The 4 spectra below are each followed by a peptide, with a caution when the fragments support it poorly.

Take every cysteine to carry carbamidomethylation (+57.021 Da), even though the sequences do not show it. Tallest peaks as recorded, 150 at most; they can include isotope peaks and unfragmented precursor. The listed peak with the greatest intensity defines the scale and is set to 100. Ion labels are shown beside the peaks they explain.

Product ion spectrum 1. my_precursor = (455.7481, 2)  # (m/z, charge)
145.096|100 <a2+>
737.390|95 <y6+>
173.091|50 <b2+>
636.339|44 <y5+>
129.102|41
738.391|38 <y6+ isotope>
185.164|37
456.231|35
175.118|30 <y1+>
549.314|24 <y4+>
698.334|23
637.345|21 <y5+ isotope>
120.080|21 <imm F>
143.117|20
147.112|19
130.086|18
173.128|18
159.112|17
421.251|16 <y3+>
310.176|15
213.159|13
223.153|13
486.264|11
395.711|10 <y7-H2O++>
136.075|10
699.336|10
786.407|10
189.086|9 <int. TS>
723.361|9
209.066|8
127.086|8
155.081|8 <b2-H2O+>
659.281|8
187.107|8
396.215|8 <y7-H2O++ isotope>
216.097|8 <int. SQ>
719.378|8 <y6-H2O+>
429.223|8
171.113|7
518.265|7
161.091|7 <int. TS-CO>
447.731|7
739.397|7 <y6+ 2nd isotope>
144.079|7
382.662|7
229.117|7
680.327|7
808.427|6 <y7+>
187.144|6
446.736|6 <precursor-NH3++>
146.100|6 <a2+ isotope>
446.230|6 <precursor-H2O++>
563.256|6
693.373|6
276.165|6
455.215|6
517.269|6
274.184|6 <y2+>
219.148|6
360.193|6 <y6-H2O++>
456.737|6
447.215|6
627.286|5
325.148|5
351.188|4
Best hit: TATSQFVR via the M+1 peak
Est. probability: 90%
Chemical formula: C39H64N12O13
Bond coverage: 7 of 7
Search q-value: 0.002

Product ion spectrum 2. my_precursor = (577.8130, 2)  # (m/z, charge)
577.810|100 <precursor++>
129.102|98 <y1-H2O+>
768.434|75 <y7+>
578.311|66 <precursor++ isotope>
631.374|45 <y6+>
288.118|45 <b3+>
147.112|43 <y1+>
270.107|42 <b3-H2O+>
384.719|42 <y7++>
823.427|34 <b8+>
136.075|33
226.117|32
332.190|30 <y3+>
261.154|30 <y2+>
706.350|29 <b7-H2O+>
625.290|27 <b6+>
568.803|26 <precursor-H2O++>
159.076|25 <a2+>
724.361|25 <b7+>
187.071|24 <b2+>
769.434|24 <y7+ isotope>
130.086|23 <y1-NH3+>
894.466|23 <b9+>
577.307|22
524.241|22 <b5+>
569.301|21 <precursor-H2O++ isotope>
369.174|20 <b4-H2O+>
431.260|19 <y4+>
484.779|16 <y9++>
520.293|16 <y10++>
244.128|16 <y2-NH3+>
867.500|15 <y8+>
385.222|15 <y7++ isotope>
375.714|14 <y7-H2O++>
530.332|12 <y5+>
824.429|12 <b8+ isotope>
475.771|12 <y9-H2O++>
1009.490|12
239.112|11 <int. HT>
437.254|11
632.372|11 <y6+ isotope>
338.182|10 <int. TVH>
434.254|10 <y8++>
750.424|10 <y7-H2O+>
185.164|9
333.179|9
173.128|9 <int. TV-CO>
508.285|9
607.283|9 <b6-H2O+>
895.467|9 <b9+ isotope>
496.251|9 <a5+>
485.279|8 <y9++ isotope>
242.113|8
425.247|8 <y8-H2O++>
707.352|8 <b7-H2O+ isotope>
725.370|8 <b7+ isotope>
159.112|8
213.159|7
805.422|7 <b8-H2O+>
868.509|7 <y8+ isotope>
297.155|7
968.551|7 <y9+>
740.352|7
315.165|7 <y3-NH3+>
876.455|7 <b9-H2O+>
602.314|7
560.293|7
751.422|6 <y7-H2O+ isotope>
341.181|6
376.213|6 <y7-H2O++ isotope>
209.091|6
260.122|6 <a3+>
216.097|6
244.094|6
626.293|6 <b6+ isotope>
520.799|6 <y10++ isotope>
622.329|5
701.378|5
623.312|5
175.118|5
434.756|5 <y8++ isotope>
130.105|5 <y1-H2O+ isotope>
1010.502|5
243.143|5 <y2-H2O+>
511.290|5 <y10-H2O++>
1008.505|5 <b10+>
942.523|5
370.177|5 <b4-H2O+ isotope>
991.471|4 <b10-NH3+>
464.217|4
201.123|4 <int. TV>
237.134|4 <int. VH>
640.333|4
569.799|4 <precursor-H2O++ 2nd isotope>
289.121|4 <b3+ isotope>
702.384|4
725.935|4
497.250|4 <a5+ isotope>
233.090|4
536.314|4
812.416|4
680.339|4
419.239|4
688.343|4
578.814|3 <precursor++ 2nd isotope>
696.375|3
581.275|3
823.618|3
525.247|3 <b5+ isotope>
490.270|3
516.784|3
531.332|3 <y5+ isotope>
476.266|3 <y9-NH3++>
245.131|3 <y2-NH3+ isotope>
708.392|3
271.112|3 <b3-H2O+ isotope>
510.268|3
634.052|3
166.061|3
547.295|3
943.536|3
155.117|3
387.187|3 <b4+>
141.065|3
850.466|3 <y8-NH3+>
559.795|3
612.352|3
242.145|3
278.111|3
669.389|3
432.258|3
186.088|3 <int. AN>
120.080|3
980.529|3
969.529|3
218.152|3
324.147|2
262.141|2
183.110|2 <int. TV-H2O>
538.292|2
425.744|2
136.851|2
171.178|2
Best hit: DATVHTVVANK
Est. probability: 99%
Chemical formula: C49H83N15O17
Bond coverage: 10 of 10
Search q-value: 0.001

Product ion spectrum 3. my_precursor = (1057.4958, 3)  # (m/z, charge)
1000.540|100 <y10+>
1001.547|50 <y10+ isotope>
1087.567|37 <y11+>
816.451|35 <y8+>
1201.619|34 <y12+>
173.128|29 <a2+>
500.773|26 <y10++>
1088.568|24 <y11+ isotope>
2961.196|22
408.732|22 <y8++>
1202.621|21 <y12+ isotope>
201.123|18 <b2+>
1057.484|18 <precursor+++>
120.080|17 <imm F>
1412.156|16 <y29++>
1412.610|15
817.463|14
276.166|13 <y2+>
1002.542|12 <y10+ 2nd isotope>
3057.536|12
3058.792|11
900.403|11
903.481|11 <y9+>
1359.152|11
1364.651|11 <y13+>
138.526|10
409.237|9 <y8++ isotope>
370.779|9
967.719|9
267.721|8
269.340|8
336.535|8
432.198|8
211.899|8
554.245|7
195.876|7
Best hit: SLFGTQSSSSHGGN[Deamidated]GISNSYNSPSPSTGVVTR
Est. probability: 60%
Could also be: SLFGTQSSSSHGGNGISNSYNSPSPSTGVVTR via the M+1 peak (prob. 15%); SLFGTQSSSSHGGNGISN[Deamidated]SYNSPSPSTGVVTR (prob. 10%)
Deamidation and a 13C precursor both add about 1 Da.

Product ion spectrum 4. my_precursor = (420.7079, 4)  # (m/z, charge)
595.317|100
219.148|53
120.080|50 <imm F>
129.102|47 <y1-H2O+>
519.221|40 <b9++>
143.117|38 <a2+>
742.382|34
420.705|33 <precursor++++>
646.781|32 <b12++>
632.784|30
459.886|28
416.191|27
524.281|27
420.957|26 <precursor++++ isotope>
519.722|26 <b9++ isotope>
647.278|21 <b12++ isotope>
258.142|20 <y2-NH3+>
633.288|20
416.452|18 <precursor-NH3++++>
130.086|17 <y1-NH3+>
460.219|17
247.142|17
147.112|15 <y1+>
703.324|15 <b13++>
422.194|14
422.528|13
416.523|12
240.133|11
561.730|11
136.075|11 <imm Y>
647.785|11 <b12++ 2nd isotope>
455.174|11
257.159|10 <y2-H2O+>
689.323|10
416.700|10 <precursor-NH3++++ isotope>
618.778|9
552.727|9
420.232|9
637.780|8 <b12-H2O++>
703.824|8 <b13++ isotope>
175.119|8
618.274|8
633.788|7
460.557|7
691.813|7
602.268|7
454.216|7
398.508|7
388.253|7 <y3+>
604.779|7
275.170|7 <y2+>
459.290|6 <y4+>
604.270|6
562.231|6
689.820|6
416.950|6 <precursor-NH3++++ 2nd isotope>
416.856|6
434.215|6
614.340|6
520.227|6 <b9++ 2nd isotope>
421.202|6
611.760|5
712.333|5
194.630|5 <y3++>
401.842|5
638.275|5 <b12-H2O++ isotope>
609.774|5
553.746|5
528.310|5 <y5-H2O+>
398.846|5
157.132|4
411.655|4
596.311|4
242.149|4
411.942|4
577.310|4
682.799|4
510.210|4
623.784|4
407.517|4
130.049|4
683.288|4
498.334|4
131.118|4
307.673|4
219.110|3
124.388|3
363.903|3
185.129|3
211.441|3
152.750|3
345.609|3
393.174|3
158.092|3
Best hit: GIYGFGFEKPSAIQK, carrying a calcium ion in place of two protons (+37.947 Da) at an undetermined site
Est. probability: 40%

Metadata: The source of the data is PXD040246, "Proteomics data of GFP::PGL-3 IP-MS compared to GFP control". Sample source (organism): Caenorhabditis elegans. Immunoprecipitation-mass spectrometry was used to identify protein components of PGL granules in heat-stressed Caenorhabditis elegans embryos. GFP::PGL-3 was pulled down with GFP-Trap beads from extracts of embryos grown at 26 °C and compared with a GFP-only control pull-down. Sample conditions: material: embryos; treatment: heat stress (26 °C); extract: GFP-Trap immunoprecipitation. The proteins were cleaved with trypsin. Fragmentation was carried out by HCD, with Orbitrap Exploris 480 as the instrument.